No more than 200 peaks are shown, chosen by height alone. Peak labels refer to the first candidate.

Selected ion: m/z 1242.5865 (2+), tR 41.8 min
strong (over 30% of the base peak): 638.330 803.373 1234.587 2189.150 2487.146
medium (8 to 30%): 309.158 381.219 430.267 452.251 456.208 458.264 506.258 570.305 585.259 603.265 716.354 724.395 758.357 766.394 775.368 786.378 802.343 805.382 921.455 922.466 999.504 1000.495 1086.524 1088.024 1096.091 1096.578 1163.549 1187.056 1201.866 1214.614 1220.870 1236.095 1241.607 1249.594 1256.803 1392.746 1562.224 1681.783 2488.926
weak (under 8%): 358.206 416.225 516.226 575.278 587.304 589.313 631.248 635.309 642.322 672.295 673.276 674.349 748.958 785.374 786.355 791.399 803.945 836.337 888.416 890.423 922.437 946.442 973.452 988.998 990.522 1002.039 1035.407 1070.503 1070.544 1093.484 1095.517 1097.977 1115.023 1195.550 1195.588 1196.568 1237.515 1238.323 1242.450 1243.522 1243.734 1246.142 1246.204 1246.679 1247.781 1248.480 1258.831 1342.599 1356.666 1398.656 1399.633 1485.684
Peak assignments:
381.219,y3 +SFK
452.251,y4 +A
638.330,y5 +W
921.455,y8 +GPE
1093.484,y10 +GD
1398.656,y13 +GFT
1485.684,y14 +S
1681.783,y16 +PV
1070.503,y20^2+
458.264,b5
587.304,b6 +E
716.354,b7 +E
803.373,b8 +S
999.504,b10 +PV
1086.524,b11 +S
785.374,b8-18
430.267,a5
922.466,y8 iso1
First choice: ISGSIEESPVSGFTGDGPEWASFK
P(correct): 99%
Mods: none
Elemental formula: C111H162N26O39
Error: +3.7 ppm
Matched intensity: 23%
Bonds covered: 12 of 23
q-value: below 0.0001
Protein: histidine kinase (CCNA_02842, A0A0H3CAU7)
Residues: 94-117
Organism: Caulobacter vibrioides
Precursor neutral mass: 2483.158 Da

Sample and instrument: The sample was obtained from Caulobacter vibrioides NA1000. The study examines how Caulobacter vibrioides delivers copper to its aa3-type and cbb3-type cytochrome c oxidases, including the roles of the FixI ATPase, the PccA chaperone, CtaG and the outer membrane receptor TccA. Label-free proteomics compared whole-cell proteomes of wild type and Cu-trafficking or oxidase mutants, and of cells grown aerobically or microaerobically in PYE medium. Sample conditions: strain: NA1000; material: whole cells. Proteolysis: trypsin. The measurements were made on timsTOF Pro.